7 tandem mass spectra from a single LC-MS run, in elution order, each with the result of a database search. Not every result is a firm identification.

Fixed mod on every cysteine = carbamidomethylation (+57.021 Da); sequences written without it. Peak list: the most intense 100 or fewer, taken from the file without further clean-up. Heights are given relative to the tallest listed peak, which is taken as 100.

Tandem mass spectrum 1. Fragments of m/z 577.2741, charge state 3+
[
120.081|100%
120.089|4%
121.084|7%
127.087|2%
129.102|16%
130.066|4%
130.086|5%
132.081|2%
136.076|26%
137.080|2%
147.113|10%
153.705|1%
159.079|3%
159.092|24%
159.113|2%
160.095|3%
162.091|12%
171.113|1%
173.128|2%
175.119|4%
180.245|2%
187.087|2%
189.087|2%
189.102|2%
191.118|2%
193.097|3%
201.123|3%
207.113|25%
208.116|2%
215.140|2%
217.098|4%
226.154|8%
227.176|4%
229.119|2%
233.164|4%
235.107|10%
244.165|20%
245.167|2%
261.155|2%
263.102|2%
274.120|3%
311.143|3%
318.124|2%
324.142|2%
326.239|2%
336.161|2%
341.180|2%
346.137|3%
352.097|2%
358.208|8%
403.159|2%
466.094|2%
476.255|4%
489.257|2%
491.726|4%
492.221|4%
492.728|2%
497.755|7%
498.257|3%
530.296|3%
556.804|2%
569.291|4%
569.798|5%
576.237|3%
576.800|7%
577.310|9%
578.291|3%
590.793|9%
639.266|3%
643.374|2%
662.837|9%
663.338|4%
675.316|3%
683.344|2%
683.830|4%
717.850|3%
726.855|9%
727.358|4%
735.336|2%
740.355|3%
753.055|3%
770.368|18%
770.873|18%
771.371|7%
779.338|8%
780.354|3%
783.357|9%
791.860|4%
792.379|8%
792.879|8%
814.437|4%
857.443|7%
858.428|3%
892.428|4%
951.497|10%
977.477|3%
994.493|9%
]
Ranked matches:
* (carb)-FSEWWHEAQKNPK (0.95)
Interpreted peaks:
- 147.11: y1+
- 244.17: y2+
- 358.21: y3+
- 814.44: y7+
- 951.50: y8+
- 476.26: y8++
- 569.29: y9++
- 726.86: y11++
- 770.37: y12++
- 129.10: y1-H2O+
- 130.09: y1-NH3+
- 226.15: y2-H2O+
- 341.18: y3-NH3+
- 717.85: y11-H2O++
- 783.36: b12-H2O++
- 324.14: int. WH
- 403.16: int. SEW
- 639.27: int. EWWH
- 120.08: immonium F
- 159.09: immonium W
- 121.08: immonium F iso1
- 160.10: immonium W iso1
- 245.17: y2+ iso1
- 727.36: y11++ iso1
- 770.87: y12++ iso1
- 771.37: y12++ iso2

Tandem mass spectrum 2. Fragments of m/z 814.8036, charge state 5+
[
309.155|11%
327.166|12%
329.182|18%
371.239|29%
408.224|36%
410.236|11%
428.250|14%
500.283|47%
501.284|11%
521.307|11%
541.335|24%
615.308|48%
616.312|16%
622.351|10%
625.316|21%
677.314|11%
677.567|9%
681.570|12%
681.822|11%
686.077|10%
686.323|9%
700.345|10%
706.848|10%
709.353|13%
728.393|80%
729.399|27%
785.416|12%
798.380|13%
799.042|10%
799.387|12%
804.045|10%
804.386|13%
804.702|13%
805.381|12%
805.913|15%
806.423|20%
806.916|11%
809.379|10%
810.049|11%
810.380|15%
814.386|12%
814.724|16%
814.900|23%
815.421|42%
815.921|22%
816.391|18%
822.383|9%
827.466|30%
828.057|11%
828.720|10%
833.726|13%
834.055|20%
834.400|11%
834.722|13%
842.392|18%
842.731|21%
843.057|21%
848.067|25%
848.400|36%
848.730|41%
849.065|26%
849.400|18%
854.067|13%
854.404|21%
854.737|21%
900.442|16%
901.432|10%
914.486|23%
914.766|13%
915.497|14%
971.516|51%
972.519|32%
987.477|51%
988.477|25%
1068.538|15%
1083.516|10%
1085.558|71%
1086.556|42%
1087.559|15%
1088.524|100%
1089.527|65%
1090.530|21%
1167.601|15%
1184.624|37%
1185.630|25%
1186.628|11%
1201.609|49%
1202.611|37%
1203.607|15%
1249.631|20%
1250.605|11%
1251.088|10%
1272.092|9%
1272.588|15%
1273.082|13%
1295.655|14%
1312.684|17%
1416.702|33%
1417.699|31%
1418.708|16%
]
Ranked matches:
* (carb)-QHCKIEIHEQEAILHNFSSTNPTQVNGSVIDEPVR (0.90)
Interpreted peaks:
- 371.24: y3+
- 500.28: y4+
- 615.31: y5+
- 728.39: y6+
- 827.47: y7+
- 914.49: y8+
- 971.52: y9+
- 1085.56: y10+
- 1184.62: y11+
- 1312.68: y12+
- 854.07: b21+++
- 1068.54: y10-NH3+
- 1167.60: y11-NH3+
- 1295.66: y12-NH3+
- 1272.09: b21-NH3++
- 309.16: int. PTQ-H2O
- 327.17: int. PTQ
- 329.18: int. TQV
- 501.28: y4+ iso1
- 616.31: y5+ iso1
- 729.40: y6+ iso1
- 854.40: b21+++ iso1
- 854.74: b21+++ iso2
- 915.50: y8+ iso1
- 972.52: y9+ iso1
- 1086.56: y10+ iso1
- 1087.56: y10+ iso2
- 1185.63: y11+ iso1
- 1186.63: y11+ iso2
- 1272.59: b21-NH3++ iso1
- 1273.08: b21-NH3++ iso2

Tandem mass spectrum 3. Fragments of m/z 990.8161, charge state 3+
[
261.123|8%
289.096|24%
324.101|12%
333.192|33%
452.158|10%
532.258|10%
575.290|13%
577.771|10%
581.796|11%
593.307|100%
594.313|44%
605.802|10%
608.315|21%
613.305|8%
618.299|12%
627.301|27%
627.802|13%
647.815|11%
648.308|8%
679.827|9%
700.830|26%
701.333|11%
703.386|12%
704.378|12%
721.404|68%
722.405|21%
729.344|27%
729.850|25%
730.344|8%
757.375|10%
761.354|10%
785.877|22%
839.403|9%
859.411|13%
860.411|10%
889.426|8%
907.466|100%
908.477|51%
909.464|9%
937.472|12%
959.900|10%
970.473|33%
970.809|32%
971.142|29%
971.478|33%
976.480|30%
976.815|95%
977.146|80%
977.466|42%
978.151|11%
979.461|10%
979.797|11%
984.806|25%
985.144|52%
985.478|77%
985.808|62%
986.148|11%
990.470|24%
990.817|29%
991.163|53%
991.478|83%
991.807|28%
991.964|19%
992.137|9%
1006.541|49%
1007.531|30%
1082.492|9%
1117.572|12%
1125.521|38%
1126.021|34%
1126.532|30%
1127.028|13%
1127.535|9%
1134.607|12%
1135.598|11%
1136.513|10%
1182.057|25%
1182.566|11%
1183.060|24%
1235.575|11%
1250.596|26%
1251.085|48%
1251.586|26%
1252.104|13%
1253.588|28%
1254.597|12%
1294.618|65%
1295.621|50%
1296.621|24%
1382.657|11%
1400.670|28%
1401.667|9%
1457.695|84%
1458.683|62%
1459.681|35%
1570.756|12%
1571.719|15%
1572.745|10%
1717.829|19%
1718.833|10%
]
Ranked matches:
* (carb)-EGLKHISEGCVFIYCQVGEKPYWK (0.99)
Interpreted peaks:
- 333.19: y2+
- 593.31: y4+
- 907.47: y7+
- 1006.54: y8+
- 1134.61: y9+
- 1294.62: y10+
- 647.82: y10++
- 1457.70: y11+
- 729.34: y11++
- 1570.76: y12+
- 785.88: y12++
- 1717.83: y13+
- 859.41: y13++
- 1182.06: y19++
- 1250.60: y20++
- 608.32: b5+
- 721.40: b6+
- 937.47: b8+
- 577.77: b10++
- 1253.59: b11+
- 627.30: b11++
- 1400.67: b12+
- 700.83: b12++
- 757.38: b13++
- 1125.52: b19++
- 1117.57: y9-NH3+
- 703.39: b6-H2O+
- 704.38: b6-NH3+
- 976.48: b9-H2O+
- 977.47: b9-NH3+
- 1136.51: b10-H2O+
- 1235.58: b11-H2O+
- 618.30: b11-H2O++
- 1382.66: b12-H2O+
- 984.81: precursor-H2O+++
- 985.14: precursor-NH3+++
- 990.82: precursor+++
- 261.12: int. PY
- 289.10: int. CQ
- 324.10: int. YC
- 452.16: int. YCQ
- 594.31: y4+ iso1
- 627.80: b11++ iso1
- 701.33: b12++ iso1
- 722.41: b6+ iso1
- 729.85: y11++ iso1
- 985.48: precursor-NH3+++ iso1
- 985.81: precursor-NH3+++ iso2
- 986.15: precursor-NH3+++ iso3
- 1126.02: b19++ iso1
- 1126.53: b19++ iso2
- 1127.03: b19++ iso3
- 1182.57: y19++ iso1
- 1183.06: y19++ iso2
- 1254.60: b11+ iso1
- 1295.62: y10+ iso1
- 1296.62: y10+ iso2
- 1401.67: b12+ iso1
- 1718.83: y13+ iso1

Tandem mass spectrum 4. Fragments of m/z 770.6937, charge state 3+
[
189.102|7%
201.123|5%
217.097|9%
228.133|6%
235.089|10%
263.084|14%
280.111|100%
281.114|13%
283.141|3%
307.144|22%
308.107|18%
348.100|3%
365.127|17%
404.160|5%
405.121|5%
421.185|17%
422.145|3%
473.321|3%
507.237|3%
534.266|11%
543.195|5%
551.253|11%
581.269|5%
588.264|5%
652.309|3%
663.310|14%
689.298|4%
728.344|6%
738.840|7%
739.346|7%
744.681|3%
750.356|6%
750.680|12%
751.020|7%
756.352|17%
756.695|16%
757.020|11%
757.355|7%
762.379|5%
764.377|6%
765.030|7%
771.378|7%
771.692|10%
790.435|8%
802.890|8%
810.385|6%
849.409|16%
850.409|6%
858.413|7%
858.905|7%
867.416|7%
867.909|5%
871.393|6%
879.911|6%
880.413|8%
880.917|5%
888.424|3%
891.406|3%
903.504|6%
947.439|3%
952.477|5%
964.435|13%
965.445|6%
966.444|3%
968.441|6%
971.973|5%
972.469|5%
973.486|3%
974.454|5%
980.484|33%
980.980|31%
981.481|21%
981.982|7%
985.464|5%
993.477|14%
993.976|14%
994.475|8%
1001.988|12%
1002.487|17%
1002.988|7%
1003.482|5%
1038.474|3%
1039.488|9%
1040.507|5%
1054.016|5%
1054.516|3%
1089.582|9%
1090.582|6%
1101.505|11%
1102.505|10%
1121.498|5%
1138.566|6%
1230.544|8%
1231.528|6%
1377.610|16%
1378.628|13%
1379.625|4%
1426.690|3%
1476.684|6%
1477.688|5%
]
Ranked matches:
* CFGGLQK(carb)VFEHDSVELNCK (0.98)
Interpreted peaks:
- 307.14: y2+
- 421.19: y3+
- 534.27: y4+
- 663.31: y5+
- 762.38: y6+
- 849.41: y7+
- 964.44: y8+
- 1101.51: y9+
- 551.25: y9++
- 1230.54: y10+
- 1377.61: y11+
- 689.30: y11++
- 1476.68: y12+
- 738.84: y12++
- 888.42: y14++
- 973.49: y16++
- 1001.99: y17++
- 308.11: b2+
- 365.13: b3+
- 422.15: b4+
- 404.16: y3-NH3+
- 879.91: b15-H2O++
- 993.48: b17-H2O++
- 280.11: a2+
- 765.03: precursor-NH3+++
- 228.13: int. LN
- 281.11: a2+ iso1
- 739.35: y12++ iso1
- 850.41: y7+ iso1
- 880.41: b15-H2O++ iso1
- 880.92: b15-H2O++ iso2
- 965.45: y8+ iso1
- 966.44: y8+ iso2
- 993.98: b17-H2O++ iso1
- 994.48: b17-H2O++ iso2
- 1002.49: y17++ iso1
- 1002.99: y17++ iso2
- 1003.48: y17++ iso3
- 1102.51: y9+ iso1
- 1477.69: y12+ iso1

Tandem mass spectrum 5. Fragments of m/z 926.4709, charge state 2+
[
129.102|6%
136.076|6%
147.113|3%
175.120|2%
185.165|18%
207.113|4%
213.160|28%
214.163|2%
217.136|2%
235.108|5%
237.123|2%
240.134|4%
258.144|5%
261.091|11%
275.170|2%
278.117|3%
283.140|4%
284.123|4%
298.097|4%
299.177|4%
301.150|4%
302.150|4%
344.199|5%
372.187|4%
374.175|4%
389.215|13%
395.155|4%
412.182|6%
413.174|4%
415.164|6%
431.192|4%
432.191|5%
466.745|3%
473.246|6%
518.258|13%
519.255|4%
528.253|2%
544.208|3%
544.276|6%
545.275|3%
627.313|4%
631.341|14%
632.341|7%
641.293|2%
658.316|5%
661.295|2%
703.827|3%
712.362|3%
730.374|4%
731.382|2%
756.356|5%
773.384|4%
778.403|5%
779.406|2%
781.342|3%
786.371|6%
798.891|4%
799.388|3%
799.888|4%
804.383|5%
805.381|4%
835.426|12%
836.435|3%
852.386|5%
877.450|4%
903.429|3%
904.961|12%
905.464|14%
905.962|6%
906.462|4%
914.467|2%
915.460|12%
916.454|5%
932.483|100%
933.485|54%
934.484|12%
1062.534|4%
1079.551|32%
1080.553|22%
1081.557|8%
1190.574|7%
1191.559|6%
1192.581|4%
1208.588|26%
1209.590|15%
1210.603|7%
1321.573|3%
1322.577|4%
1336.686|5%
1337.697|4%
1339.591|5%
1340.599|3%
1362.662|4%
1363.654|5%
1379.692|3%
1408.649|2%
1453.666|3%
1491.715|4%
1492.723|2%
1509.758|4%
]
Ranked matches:
* (carb)-VLMEKEFPGFLENQK (0.60)
* VLMEK(carb)EFPGFLENQK (0.40)
Interpreted peaks (top candidate):
- 147.11: y1+
- 275.17: y2+
- 389.22: y3+
- 518.26: y4+
- 631.34: y5+
- 778.40: y6+
- 835.43: y7+
- 932.48: y8+
- 466.75: y8++
- 1079.55: y9+
- 1208.59: y10+
- 1336.69: y11+
- 798.89: y13++
- 773.38: b6+
- 129.10: y1-H2O+
- 258.14: y2-NH3+
- 372.19: y3-NH3+
- 914.47: y8-H2O+
- 915.46: y8-NH3+
- 1062.53: y9-NH3+
- 1190.57: y10-H2O+
- 1191.56: y10-NH3+
- 627.31: b5-NH3+
- 756.36: b6-NH3+
- 903.43: b7-NH3+
- 261.09: int. ME
- 302.15: int. FPG
- 374.18: int. LME
- 431.19: int. EFPG
- 544.28: int. PGFLE
- 658.32: int. PGFLEN
- 545.28: int. PGFLE iso1
- 632.34: y5+ iso1
- 779.41: y6+ iso1
- 799.39: y13++ iso1
- 799.89: y13++ iso2
- 836.44: y7+ iso1
- 933.49: y8+ iso1
- 934.48: y8+ iso2
- 1080.55: y9+ iso1
- 1081.56: y9+ iso2
- 1209.59: y10+ iso1
- 1210.60: y10+ iso2
- 1337.70: y11+ iso1

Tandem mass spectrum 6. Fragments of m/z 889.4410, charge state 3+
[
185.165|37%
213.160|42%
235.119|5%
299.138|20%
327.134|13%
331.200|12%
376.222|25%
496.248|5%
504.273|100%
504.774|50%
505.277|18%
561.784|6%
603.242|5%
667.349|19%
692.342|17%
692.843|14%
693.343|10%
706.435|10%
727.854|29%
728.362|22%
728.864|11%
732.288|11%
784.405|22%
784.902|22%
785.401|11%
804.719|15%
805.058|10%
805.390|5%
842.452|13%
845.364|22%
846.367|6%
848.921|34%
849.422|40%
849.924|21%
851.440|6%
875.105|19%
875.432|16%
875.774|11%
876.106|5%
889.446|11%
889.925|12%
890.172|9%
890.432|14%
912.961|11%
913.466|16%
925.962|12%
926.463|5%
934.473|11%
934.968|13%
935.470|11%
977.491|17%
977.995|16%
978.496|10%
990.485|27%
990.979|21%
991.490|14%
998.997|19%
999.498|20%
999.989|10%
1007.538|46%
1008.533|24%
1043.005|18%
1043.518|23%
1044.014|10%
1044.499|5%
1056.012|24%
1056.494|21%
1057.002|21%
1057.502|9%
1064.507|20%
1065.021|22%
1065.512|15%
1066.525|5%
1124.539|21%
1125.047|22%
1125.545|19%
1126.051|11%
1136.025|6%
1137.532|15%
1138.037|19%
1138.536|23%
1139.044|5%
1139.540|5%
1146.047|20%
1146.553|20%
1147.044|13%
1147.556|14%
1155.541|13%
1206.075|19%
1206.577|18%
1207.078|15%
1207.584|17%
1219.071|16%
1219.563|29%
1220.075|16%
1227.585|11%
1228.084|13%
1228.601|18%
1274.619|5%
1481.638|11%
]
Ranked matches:
* (carb)-VLYYMEKELANFDPSRPGPPSGR (0.65)
* VLYYMEK(carb)ELANFDPSRPGPPSGR (0.35)
Interpreted peaks (top candidate):
- 667.35: y7+
- 1007.54: y10+
- 504.27: y10++
- 561.78: y11++
- 692.34: y13++
- 727.85: y14++
- 784.41: y15++
- 848.92: y16++
- 912.96: y17++
- 977.49: y18++
- 1043.01: y19++
- 1124.54: y20++
- 1206.08: y21++
- 496.25: y5-NH3+
- 504.77: y10++ iso1
- 505.28: y10++ iso2
- 692.84: y13++ iso1
- 693.34: y13++ iso2
- 728.36: y14++ iso1
- 728.86: y14++ iso2
- 784.90: y15++ iso1
- 785.40: y15++ iso2
- 849.42: y16++ iso1
- 849.92: y16++ iso2
- 913.47: y17++ iso1
- 978.00: y18++ iso1
- 978.50: y18++ iso2
- 1008.53: y10+ iso1
- 1125.05: y20++ iso1
- 1125.55: y20++ iso2
- 1126.05: y20++ iso3
- 1206.58: y21++ iso1
- 1207.08: y21++ iso2
- 1207.58: y21++ iso3

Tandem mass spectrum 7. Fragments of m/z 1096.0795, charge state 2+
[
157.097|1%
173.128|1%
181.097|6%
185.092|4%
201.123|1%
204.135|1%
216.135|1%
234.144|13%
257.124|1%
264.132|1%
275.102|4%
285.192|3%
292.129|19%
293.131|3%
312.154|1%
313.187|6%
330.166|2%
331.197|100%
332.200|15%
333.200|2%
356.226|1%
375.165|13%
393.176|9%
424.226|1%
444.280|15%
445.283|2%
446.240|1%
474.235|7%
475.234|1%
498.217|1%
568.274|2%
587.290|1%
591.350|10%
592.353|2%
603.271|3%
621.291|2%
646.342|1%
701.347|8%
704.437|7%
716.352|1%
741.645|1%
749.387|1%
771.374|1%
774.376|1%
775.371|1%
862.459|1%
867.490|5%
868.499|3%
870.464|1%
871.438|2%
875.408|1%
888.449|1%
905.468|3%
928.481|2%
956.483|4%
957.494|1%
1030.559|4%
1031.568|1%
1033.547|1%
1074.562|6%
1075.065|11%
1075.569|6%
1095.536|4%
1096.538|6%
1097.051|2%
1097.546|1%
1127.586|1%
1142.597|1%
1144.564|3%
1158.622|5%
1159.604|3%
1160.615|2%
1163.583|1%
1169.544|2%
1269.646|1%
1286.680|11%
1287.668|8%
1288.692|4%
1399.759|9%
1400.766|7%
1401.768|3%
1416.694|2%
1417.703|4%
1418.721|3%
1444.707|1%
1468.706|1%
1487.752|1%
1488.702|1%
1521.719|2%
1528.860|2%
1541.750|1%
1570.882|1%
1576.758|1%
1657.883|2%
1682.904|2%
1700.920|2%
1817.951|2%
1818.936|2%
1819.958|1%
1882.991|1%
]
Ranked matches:
* YQTVEK(carb)LQQYYIFIPSK (0.99)
Interpreted peaks:
- 234.14: y2+
- 331.20: y3+
- 444.28: y4+
- 591.35: y5+
- 704.44: y6+
- 867.49: y7+
- 1030.56: y8+
- 1158.62: y9+
- 1286.68: y10+
- 1399.76: y11+
- 1570.88: y12+
- 292.13: b2+
- 393.18: b3+
- 621.29: b5+
- 905.47: b7+
- 216.14: y2-H2O+
- 313.19: y3-H2O+
- 1269.65: y10-NH3+
- 1882.99: y15-NH3+
- 275.10: b2-NH3+
- 375.17: b3-H2O+
- 474.24: b4-H2O+
- 603.27: b5-H2O+
- 774.38: b6-H2O+
- 888.45: b7-NH3+
- 1144.56: b9-NH3+
- 264.13: a2+
- 157.10: int. PS-CO
- 173.13: int. TV-CO
- 185.09: int. PS
- 201.12: int. TV
- 257.12: int. QQ
- 285.19: int. K(carb)L
- 312.15: int. TVE-H2O
- 330.17: int. TVE
- 424.23: int. YIF
- 568.27: int. QYYI
- 293.13: b2+ iso1
- 332.20: y3+ iso1
- 333.20: y3+ iso2
- 445.28: y4+ iso1
- 475.23: b4-H2O+ iso1
- 592.35: y5+ iso1
- 868.50: y7+ iso1
- 1031.57: y8+ iso1
- 1400.77: y11+ iso1
- 1401.77: y11+ iso2

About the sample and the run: Material from Homo sapiens was analysed. Sample conditions: strain: LoVo. Proteins were digested with trypsin. Which fragmentation method? HCD.